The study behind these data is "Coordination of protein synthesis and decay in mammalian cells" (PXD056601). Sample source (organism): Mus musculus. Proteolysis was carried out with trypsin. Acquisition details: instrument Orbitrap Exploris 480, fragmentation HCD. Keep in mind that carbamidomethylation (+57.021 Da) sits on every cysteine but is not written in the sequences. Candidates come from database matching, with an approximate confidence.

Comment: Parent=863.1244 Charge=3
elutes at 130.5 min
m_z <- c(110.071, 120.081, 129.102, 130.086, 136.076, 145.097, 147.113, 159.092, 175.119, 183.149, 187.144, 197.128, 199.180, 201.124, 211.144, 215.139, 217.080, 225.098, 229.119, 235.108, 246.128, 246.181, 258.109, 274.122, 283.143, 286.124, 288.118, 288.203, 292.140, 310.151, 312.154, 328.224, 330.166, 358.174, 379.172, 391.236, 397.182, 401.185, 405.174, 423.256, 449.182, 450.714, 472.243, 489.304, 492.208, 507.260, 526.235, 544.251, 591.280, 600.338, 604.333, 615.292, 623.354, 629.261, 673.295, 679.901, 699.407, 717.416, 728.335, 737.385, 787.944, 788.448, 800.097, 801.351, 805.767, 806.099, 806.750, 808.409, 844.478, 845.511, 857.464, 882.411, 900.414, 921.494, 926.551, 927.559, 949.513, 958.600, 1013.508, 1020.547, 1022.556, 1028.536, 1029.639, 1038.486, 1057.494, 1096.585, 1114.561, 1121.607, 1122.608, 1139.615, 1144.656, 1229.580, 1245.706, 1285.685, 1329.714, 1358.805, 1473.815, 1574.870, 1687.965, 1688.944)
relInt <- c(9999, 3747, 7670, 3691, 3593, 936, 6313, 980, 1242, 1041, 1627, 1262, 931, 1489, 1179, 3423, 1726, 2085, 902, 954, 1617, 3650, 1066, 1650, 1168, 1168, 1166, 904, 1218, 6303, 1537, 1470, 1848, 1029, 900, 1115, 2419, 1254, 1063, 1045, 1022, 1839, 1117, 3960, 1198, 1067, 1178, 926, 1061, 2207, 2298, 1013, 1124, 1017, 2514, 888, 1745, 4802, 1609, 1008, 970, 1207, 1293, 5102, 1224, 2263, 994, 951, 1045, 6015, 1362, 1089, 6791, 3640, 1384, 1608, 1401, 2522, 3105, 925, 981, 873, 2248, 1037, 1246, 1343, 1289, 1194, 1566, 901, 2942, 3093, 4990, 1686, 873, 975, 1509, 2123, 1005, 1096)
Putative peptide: TAHSFEQVLTDITDAIKLDSGVVK
Estimated confidence: 99%
Runners-up: -
Modified residues: none | Molecular formula: C114H187N29O39 | Calculated mass: 2586.3541 Da | Precursor mass error: -1.1 ppm | Backbone bonds with an ion: 20 of 23 | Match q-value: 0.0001 | Protein's organism: Mus musculus
Explained peaks: 110.071 is imm H, 120.081 is imm F, 129.102 is y1-H2O, 130.086 is y1-NH3, 145.097 is a2, 147.113 is y1, 187.144 is LT-CO internal, 197.128 is LT-H2O internal, 201.124 is DI-CO internal, 215.139 is LT internal, 217.080 is TD internal, 225.098 is HS internal, 229.119 is DI internal, 235.108 is SF internal, 246.181 is y2, 258.109 is EQ internal, 288.118 is TDA internal, 292.140 is b3-H2O, 310.151 is b3, 312.154 is LTD-H2O internal, 328.224 is y3-NH3, 330.166 is LTD internal, 379.172 is b4-H2O, 397.182 is b4, 401.185 is b7++, 423.256 is y8++, 450.714 is b8++, 489.304 is y5, 492.208 is SFEQ internal, 507.260 is b9++, 526.235 is b5-H2O, 544.251 is b5, 604.333 is y6, 615.292 is b11++, 623.354 is y12++, 673.295 is b6, 679.901 is y13++, 699.407 is y7-H2O, 717.416 is y7, 787.944 is y15++, 788.448 is y15++ isotope, 801.351 is b7, 805.767 is y22+++, 806.099 is y22+++ isotope, 844.478 is y16++, 845.511 is y8, 857.464 is precursor-NH3+++, 882.411 is b8-H2O, 900.414 is b8, 949.513 is y18-NH3++, 958.600 is y9, 1013.508 is b9, 1022.556 is y19++, 1029.639 is y10, 1114.561 is b10, 1139.615 is y21++, 1144.656 is y11, 1229.580 is b11, 1245.706 is y12, 1358.805 is y13, 1473.815 is y14, 1574.870 is y15, 1687.965 is y16